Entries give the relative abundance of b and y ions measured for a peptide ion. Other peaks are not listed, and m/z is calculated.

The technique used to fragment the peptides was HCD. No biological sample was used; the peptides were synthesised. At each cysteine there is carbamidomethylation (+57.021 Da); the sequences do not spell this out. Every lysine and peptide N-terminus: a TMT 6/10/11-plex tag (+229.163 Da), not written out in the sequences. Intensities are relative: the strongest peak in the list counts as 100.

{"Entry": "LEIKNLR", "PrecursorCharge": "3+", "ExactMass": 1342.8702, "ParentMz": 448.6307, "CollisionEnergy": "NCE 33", "peakList": [[175.119, 63, "y1"], [288.203, 4, "y2"], [343.254, 12, "b1"], [380.256, 3, "y4 2+"], [402.246, 5, "y3"], [436.798, 37, "y5 2+"], [471.823, 60, "b4 2+"], [472.297, 40, "b2"], [501.319, 23, "y6 2+"], [528.845, 100, "b5 2+"], [585.381, 69, "b3"]]}

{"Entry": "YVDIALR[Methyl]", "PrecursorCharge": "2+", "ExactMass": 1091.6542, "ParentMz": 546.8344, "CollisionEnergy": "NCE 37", "peakList": [[189.135, 100, "y1"], [302.219, 4, "y2"], [373.256, 4, "y3"], [393.234, 27, "b1"], [486.340, 72, "y4"], [492.302, 11, "b2"], [601.367, 10, "y5"], [607.329, 89, "b3"], [700.435, 15, "y6"], [720.413, 33, "b4"], [791.450, 52, "b5"], [904.534, 12, "b6"]]}

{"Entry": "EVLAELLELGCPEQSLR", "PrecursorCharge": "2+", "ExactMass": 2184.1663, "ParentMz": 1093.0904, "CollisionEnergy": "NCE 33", "peakList": [[175.119, 34, "y1"], [288.203, 7, "y2"], [359.213, 100, "b1"], [375.235, 11, "y3"], [458.281, 98, "b2"], [503.294, 30, "y4"], [571.365, 82, "b3"], [632.336, 2, "y5"], [642.402, 52, "b4"], [729.389, 32, "y6"], [771.445, 71, "b5"], [884.529, 48, "b6"], [889.420, 11, "y7"], [946.441, 40, "y8"], [997.613, 28, "b7"], [1059.525, 30, "y9"], [1126.656, 30, "b8"], [1188.568, 20, "y10"], [1239.740, 14, "b9"], [1296.761, 5, "b10"], [1301.652, 17, "y11"], [1414.736, 11, "y12"], [1456.792, 3, "b11"], [1543.778, 8, "y13"], [1614.816, 8, "y14"], [1727.900, 4, "y15"], [1826.968, 2, "y16"]]}

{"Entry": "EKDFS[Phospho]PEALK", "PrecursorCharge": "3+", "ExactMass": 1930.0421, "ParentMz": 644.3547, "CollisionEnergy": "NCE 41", "peakList": [[358.739, 4, "b2 2+"], [359.213, 8, "b1"], [376.276, 37, "y1"], [393.750, 2, "y5 2+"], [416.252, 100, "b3 2+"], [489.360, 18, "y2"], [489.787, 11, "b4 2+"], [560.397, 24, "y3"], [689.440, 7, "y4"], [786.492, 23, "y5"], [831.498, 8, "b3"], [978.566, 1, "b4"]]}

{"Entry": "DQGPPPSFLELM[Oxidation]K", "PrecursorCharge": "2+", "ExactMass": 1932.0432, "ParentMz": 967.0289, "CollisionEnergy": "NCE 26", "peakList": [[345.197, 60, "b1"], [376.276, 40, "y1"], [473.256, 60, "b2"], [523.311, 20, "y2"], [530.277, 100, "b3"], [627.330, 33, "b4"], [636.395, 27, "y3"], [702.394, 33, "y10 2+"], [724.383, 7, "b5"], [765.438, 13, "y4"], [878.522, 13, "y5"], [908.468, 13, "b7"], [1055.536, 13, "b8"], [1168.620, 13, "b9"], [1209.675, 13, "y8"], [1297.663, 27, "b10"], [1306.728, 20, "y9"], [1403.781, 40, "y10"], [1410.747, 13, "b11"], [1460.802, 27, "y11"], [1557.782, 7, "b12"], [1588.861, 13, "y12"]]}

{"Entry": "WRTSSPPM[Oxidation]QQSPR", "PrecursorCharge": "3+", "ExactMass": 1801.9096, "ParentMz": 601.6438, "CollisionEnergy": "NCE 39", "peakList": [[175.119, 49, "y1"], [272.172, 46, "y2"], [286.679, 35, "b2 2+"], [337.203, 12, "b3 2+"], [359.204, 26, "y3"], [380.719, 22, "b4 2+"], [416.250, 14, "b1"], [424.235, 100, "b5 2+"], [430.208, 14, "y7 2+"], [472.761, 32, "b6 2+"], [478.735, 35, "y8 2+"], [487.262, 32, "y4"], [521.288, 39, "b7 2+"], [572.351, 6, "b2"], [594.805, 26, "b8 2+"], [615.321, 51, "y5"], [658.835, 12, "b9 2+"], [722.864, 7, "b10 2+"], [760.430, 3, "b4"], [762.356, 7, "y6"], [766.380, 7, "b11 2+"], [847.462, 15, "b5"], [859.409, 18, "y7"], [956.462, 8, "y8"]]}

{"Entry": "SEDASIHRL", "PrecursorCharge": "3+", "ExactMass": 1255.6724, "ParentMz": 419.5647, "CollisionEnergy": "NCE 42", "peakList": [[132.102, 2, "y1"], [213.135, 12, "y3 2+"], [288.203, 14, "y2"], [317.202, 16, "b1"], [425.262, 48, "y3"], [446.245, 37, "b2"], [538.346, 9, "y4"], [561.272, 100, "b3"], [625.378, 7, "y5"], [632.309, 16, "b4"], [719.341, 4, "b5"]]}

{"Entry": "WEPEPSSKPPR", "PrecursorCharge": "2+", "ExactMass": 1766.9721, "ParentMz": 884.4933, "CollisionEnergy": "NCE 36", "peakList": [[175.119, 7, "y1"], [369.224, 21, "y3"], [416.250, 40, "b1"], [499.303, 11, "y7 2+"], [545.292, 80, "b2"], [612.351, 17, "y9 2+"], [642.345, 3, "b3"], [676.872, 5, "y10 2+"], [700.385, 10, "b8 2+"], [726.482, 4, "y4"], [748.911, 2, "b9 2+"], [771.387, 22, "b4"], [797.438, 2, "b10 2+"], [813.514, 3, "y5"], [900.546, 2, "y6"], [955.472, 2, "b6"], [997.599, 51, "y7"], [1042.504, 2, "b7"], [1126.642, 3, "y8"], [1223.695, 100, "y9"], [1352.737, 19, "y10"], [1399.762, 6, "b8"], [1593.868, 6, "b10"]]}

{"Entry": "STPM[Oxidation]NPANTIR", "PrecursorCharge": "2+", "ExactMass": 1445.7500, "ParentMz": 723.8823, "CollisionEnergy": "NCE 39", "peakList": [[175.119, 79, "y1"], [288.203, 18, "y2"], [317.202, 77, "b1"], [389.251, 10, "y3"], [418.250, 100, "b2"], [466.735, 2, "y8 2+"], [503.294, 7, "y4"], [515.261, 4, "y9 2+"], [574.331, 2, "y5"], [662.338, 9, "b4"], [671.383, 46, "y6"], [776.381, 18, "b5"], [785.426, 21, "y7"], [932.462, 2, "y8"], [944.471, 4, "b7"], [1029.515, 8, "y9"], [1058.514, 3, "b8"], [1130.562, 2, "y10"]]}

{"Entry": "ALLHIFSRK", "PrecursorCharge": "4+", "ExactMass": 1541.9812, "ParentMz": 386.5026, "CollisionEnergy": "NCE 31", "peakList": [[266.692, 1, "y2 2+"], [301.207, 32, "b1"], [310.208, 3, "y3 2+"], [332.721, 17, "b4 2+"], [339.545, 27, "y6 3+"], [376.276, 12, "y1"], [383.742, 46, "y4 2+"], [389.263, 3, "b5 2+"], [414.291, 66, "b2"], [440.284, 100, "y5 2+"], [508.814, 46, "y6 2+"], [527.375, 70, "b3"], [565.356, 5, "y7 2+"], [621.898, 2, "y8 2+"], [664.434, 7, "b4"], [766.477, 2, "y4"]]}

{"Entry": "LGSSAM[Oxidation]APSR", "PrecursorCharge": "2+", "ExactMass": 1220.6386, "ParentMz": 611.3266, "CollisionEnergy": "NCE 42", "peakList": [[175.119, 100, "y1"], [262.151, 5, "y2"], [343.254, 61, "b1"], [359.204, 50, "y3"], [400.276, 22, "b2"], [430.241, 57, "y4"], [487.308, 23, "b3"], [574.340, 49, "b4"], [645.377, 95, "b5"], [792.412, 22, "b6"], [863.449, 8, "b7"], [879.399, 7, "y9"]]}

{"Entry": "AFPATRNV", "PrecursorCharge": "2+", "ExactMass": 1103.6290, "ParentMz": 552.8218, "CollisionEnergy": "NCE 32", "peakList": [[118.086, 3, "y1"], [232.129, 17, "y2"], [301.207, 77, "b1"], [329.188, 3, "y6 2+"], [388.230, 5, "y3"], [437.261, 100, "b6 2+"], [448.276, 95, "b2"], [489.278, 2, "y4"], [494.282, 42, "b7 2+"], [545.328, 7, "b3"], [560.315, 6, "y5"], [616.366, 51, "b4"], [657.368, 73, "y6"], [717.413, 24, "b5"], [804.436, 46, "y7"]]}

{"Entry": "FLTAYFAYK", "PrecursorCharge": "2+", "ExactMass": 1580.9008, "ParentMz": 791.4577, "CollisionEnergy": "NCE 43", "peakList": [[376.276, 57, "y1"], [377.239, 100, "b1"], [490.323, 48, "b2"], [539.339, 41, "y2"], [591.370, 54, "b3"], [610.376, 32, "y3"], [662.407, 58, "b4"], [757.445, 24, "y4"], [825.471, 39, "b5"], [920.508, 14, "y5"], [972.539, 16, "b6"], [991.545, 9, "y6"], [1043.576, 8, "b7"], [1092.593, 7, "y7"], [1205.677, 5, "y8"], [1206.640, 3, "b8"]]}